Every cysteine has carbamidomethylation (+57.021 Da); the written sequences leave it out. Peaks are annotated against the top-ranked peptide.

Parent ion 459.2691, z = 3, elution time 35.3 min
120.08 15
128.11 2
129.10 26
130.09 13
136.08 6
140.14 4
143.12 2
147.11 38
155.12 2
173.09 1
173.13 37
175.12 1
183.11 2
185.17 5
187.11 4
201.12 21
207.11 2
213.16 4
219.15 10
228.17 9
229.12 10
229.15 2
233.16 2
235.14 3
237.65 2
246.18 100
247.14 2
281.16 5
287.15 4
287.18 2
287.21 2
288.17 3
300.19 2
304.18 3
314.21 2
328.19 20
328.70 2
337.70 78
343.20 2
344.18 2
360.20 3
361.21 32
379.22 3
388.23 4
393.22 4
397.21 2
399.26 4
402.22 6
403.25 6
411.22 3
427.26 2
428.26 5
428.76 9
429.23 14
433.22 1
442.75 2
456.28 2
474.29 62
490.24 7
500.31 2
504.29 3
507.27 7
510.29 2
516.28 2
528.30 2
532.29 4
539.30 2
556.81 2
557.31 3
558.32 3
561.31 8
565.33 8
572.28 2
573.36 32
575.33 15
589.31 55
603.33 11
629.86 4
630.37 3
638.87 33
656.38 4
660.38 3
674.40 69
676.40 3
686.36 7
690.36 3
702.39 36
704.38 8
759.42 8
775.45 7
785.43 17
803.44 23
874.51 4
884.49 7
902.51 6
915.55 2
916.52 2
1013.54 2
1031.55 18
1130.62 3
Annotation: 147.11 y1 +K, 246.18 y2 +V, 361.21 y3 +D, 474.29 y4 +I, 237.65 y4++, 573.36 y5 +V, 287.18 y5++, 674.40 y6 +T, 565.33 y10++, 638.87 y11++ +F, 247.14 b2 +VF, 403.25 b3 +R, 532.29 b4 +E, 589.31 b5 +G, 702.39 b6 +I, 803.44 b7 +T, 402.22 b7++, 902.51 b8 +V, 1130.62 b10 +ID, 129.10 y1-H2O, 130.09 y1-NH3, 228.17 y2-H2O, 229.15 y2-NH3, 343.20 y3-H2O, 344.18 y3-NH3, 456.28 y4-H2O, 629.86 y11-H2O++, 572.28 b5-NH3, 785.43 b7-H2O, 393.22 b7-H2O++, 442.75 b8-H2O++, 556.81 b10-H2O++, 219.15 a2, 504.29 a4, 561.31 a5, 775.45 a7, 874.51 a8, 173.13 int. TV-CO, 183.11 int. TV-H2O, 185.17 int. VI-CO, 201.12 int. TV, 213.16 int. VI, 229.12 int. ID, 304.18 int. FR, 314.21 int. ITV, 328.19 int. VID, 427.26 int. VIDV, 429.23 int. TVID, 433.22 int. FRE, 490.24 int. FREG, 120.08 imm. F
Interpretation: VFREGITVIDVK (0.99)
Modifications: none
Elemental formula: C63H106N16O18
Monoisotopic mass: 1374.7871 Da
Explained intensity: 74%
Order not fixed by the main ion series: none

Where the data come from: Conditions of this sample: run type: standard. Precursors were fragmented using HCD. Origin: chemical peptide synthesis.